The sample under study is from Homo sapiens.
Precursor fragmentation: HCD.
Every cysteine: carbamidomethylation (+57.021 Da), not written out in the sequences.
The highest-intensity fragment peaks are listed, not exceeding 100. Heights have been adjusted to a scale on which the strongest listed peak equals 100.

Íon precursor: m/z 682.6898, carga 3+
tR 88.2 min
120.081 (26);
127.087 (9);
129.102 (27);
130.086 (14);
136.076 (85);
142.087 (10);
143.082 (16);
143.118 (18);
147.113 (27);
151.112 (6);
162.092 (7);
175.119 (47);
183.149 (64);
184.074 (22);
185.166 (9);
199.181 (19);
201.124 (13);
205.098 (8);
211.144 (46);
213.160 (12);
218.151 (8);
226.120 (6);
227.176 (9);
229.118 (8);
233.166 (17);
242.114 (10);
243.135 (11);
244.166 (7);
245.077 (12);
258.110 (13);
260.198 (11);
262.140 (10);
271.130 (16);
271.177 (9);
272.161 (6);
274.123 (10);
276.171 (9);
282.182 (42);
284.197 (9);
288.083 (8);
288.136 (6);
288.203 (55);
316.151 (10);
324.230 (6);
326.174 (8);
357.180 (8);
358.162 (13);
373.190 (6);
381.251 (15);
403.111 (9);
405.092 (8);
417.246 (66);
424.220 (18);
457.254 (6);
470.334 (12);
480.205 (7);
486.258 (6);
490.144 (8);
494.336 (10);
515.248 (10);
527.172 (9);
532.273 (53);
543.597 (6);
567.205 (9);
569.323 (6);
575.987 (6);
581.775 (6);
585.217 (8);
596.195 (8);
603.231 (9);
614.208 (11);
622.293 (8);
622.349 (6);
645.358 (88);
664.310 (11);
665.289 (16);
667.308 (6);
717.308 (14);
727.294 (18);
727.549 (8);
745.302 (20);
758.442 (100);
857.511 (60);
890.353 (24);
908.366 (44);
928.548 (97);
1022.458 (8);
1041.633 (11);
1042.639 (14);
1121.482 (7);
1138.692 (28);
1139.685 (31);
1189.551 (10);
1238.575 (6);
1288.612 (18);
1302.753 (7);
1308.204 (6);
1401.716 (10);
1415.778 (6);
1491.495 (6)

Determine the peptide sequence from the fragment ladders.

Precursor m/z 682.6898 at 3+ works out to 2045.048 Da neutral mass.

Take water plus a proton (19.018) as the start and read the y series from the C-terminus:
y1 175.119: +156.101 = R
y2 288.203: +113.084 = L/I
y3 417.246: +129.043 = E
y4 532.273: +115.027 = D
y5 645.358: +113.085 = L/I
y6 758.442: +113.084 = L/I
y7 857.511: +99.069 = V
y8 928.548: +71.037 = A
y9 1041.633: +113.085 = L/I
y10 1138.692: +97.059 = P
Intact peptide (MH+) less the final y ion: 907.36 = a gap that this step does not resolve

b series, N-terminal end first, starting from the mass of a proton (1.007):
b2 143.082: +142.075 = a gap consistent with A + A
b3 258.110: +115.028 = D
b ion 745.302: +487.192 = a gap that this step does not resolve
b ion 908.366: +163.064 = Y
b ion 1189.551: +281.185 = a gap that this step does not resolve
b ion 1288.612: +99.061 = V

These steps get as far as <gap 142.075>D<gap 487.192>YPLAVLLDELR, leaving the gaps open. Any L could be I.

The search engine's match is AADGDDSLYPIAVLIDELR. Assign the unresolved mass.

142.075 = AA (calculated 142.074)
487.192 = GDDSL (calculated 487.191)
Calculated mass 2045.032 Da; observed 2045.048 Da.

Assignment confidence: confident, 99%
Marked peaks:
m/z 136.076: immonium Y
m/z 143.082: b2
m/z 175.119: y1
m/z 183.149: internal PI-CO
m/z 185.166: internal VL-CO
m/z 199.181: internal LI-CO
m/z 201.124: internal SL
m/z 211.144: internal PI
m/z 213.160: internal VL
m/z 227.176: internal LI
m/z 229.118: internal ID
m/z 243.135: internal EL
m/z 245.077: internal DE
m/z 258.110: b3
m/z 271.177: y2-NH3
m/z 282.182: internal PIA
m/z 284.197: internal IAV
m/z 288.083: internal DGD
m/z 288.203: y2
m/z 316.151: internal DSL
m/z 358.162: internal IDE
m/z 381.251: internal PIAV
m/z 403.111: internal DGDD
m/z 417.246: y3
m/z 494.336: internal PIAVL
m/z 515.248: y4-NH3
m/z 527.172: b6-H2O
m/z 532.273: y4
m/z 614.208: b7-H2O
m/z 645.358: y5
m/z 717.308: a8
m/z 727.294: b8-H2O
m/z 745.302: b8
m/z 758.442: y6
m/z 857.511: y7
m/z 890.353: b9-H2O
m/z 908.366: b9
m/z 928.548: y8
m/z 1041.633: y9
m/z 1042.639: y9 isotope
m/z 1138.692: y10
m/z 1189.551: b12
m/z 1288.612: b13